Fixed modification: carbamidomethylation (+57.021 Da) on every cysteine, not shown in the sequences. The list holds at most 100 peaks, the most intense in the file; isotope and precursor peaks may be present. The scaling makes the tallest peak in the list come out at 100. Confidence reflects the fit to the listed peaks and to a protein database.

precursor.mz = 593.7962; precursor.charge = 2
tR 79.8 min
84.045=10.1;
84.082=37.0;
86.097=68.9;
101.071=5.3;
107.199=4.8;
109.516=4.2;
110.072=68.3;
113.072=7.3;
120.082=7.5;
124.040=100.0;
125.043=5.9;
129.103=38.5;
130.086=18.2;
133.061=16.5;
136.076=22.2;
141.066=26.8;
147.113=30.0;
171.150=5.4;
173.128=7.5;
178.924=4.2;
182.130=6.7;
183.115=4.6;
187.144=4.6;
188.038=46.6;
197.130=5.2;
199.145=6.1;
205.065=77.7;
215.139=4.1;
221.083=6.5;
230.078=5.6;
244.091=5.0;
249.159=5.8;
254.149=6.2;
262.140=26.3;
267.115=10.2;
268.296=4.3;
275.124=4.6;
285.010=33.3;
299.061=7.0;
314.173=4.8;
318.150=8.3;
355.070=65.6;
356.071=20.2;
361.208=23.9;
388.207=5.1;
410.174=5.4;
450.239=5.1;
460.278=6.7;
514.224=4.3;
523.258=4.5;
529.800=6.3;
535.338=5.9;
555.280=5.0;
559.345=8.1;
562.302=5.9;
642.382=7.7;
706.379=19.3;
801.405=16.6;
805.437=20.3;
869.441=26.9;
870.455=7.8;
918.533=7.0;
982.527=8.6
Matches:
  GM[Oxidation]IYM[Oxidation]VVVDK, confident, 99%
Molecular formula: C52H87N11O16S2; Calculated monoisotopic mass: 1185.5774 Da; Mass error: +0.4 ppm; Intensity explained: 46%; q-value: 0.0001
Assignments: 147.11 y1, 262.14 y2, 361.21 y3, 460.28 y4, 559.35 y5, 706.38 y6, 869.44 y7, 982.53 y8, 205.07 b2, 318.15 b3, 129.10 y1-H2O, 130.09 y1-NH3, 642.38 y6-CH4SO, 918.53 y8-CH4SO, 141.07 b2-CH4SO, 254.15 b3-CH4SO, 314.17 int(VVD), 410.17 int(YM[Oxidation]V), 523.26 int(IYM[Oxidation]V), 84.08 imm(K-NH3), 86.10 imm(L/I), 136.08 imm(Y)

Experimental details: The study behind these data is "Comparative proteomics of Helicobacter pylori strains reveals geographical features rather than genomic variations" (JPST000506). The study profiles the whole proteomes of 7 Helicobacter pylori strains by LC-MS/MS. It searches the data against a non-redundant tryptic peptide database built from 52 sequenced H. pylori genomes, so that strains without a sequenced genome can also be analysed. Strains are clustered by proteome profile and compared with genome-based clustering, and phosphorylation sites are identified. Conditions of this sample: organism: Helicobacter pylori. The protease used was trypsin.